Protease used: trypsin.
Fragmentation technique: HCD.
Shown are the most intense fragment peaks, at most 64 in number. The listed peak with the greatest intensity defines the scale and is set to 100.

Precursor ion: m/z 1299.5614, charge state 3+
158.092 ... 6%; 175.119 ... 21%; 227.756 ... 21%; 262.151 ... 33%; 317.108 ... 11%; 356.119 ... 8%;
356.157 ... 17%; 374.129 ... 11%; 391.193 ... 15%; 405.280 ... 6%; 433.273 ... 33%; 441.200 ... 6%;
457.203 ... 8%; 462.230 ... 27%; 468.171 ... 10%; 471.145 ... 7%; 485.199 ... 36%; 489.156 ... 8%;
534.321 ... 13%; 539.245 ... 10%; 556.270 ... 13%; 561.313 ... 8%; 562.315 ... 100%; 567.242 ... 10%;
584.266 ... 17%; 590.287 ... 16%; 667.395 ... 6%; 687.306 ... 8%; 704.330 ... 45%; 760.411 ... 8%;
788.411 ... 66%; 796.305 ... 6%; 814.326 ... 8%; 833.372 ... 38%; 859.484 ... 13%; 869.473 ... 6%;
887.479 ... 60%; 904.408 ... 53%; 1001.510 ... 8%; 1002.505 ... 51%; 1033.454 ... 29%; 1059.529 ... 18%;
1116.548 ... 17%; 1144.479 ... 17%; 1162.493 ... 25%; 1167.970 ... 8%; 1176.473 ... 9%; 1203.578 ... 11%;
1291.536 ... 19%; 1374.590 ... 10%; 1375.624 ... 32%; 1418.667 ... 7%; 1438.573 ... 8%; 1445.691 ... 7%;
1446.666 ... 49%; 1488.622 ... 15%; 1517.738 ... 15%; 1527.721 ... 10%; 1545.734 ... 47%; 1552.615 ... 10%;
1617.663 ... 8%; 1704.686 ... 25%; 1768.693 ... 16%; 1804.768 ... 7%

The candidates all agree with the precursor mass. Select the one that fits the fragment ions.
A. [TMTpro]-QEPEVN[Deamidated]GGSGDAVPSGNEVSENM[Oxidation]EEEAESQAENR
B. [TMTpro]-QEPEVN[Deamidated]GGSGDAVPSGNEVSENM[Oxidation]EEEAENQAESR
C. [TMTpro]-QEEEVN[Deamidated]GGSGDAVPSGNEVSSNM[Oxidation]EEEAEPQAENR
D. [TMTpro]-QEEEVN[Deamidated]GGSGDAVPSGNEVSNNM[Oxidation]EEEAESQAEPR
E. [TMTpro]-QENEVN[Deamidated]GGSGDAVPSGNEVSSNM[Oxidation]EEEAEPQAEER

The answer is B, [TMTpro]-QEPEVN[Deamidated]GGSGDAVPSGNEVSENM[Oxidation]EEEAENQAESR. Matching b and y ions: 22 for A, 26 for B, 3 for C, 3 for D and 4 for E.

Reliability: near certain
Marked peaks: {"y_1-17": 158.092, "y_1": 175.119, "y_2": 262.151, "int. N[Deamidated]GGS": 317.108, "int. PSGN": 356.157, "y_3": 391.193, "a_1": 405.280, "b_1": 433.273, "int. PEVN[Deamidated]": 441.200, "y_4": 462.230, "int. PSGNE": 485.199, "a_2": 534.321, "b_2": 562.315, "int. PSGNEV": 584.266, "y_5": 590.287, "y_6-17": 687.306, "y_6": 704.330, "a_4": 760.411, "b_4": 788.411, "y_7": 833.372, "a_5": 859.484, "b_5-18": 869.473, "b_5": 887.479, "y_8": 904.408, "b_6": 1002.505, "y_9": 1033.454, "b_7": 1059.529, "b_8": 1116.548, "y_10-18": 1144.479, "y_10": 1162.493, "y_21-17^2+": 1167.970, "y_21^2+": 1176.473, "b_9": 1203.578, "y_11": 1291.536, "b_11": 1375.624, "a_12": 1418.667, "y_12": 1438.573, "b_12": 1446.666, "y_13-64": 1488.622, "a_13": 1517.738, "b_13-18": 1527.721, "b_13": 1545.734, "y_13": 1552.615, "y_14-64": 1617.663, "y_15-64": 1704.686, "y_15": 1768.693}